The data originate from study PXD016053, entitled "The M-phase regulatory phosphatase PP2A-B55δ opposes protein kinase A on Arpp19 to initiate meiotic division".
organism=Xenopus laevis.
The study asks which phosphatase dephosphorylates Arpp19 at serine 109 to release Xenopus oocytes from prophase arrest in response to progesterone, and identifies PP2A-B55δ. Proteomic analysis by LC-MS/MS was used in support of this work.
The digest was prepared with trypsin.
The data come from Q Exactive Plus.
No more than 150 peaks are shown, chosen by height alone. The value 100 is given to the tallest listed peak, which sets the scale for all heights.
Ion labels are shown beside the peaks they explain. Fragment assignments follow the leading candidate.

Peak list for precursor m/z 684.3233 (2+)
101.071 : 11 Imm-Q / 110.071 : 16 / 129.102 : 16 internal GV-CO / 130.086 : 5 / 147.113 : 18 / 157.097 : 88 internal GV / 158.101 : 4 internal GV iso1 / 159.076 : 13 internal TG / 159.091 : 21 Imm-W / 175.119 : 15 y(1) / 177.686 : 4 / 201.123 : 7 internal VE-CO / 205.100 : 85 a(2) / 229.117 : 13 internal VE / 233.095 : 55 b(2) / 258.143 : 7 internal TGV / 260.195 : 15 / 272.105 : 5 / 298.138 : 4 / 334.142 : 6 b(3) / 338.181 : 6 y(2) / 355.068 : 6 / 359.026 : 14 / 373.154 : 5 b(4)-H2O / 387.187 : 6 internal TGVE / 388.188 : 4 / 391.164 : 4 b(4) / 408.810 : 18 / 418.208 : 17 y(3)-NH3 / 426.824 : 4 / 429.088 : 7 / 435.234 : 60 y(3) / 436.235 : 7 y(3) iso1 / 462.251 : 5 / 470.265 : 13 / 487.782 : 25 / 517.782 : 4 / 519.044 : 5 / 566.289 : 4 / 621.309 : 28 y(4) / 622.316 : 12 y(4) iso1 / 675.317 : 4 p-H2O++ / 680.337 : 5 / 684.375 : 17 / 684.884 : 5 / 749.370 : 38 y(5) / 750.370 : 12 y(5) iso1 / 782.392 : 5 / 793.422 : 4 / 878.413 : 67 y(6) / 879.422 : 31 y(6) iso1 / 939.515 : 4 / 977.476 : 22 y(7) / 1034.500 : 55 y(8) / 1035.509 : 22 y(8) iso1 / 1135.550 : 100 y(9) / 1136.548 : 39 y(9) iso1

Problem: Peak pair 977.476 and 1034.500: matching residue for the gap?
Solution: A difference of 57.024 is observed; it matches glycine (G), residue mass 57.021.

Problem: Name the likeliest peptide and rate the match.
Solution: TMTGVEQWPYR [confident, 99%]

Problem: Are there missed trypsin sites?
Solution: Count: 0.

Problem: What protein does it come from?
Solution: T-complex protein 1 subunit gamma (cct3, P50143), residues 427 to 437; number of other genes with the same peptide: 3.

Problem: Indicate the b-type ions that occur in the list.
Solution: b2, b3 and b4.

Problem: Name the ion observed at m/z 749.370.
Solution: The peak at m/z 749.370 is assigned to y(5), which represents the last 5 residues (QWPYR), charge 1+.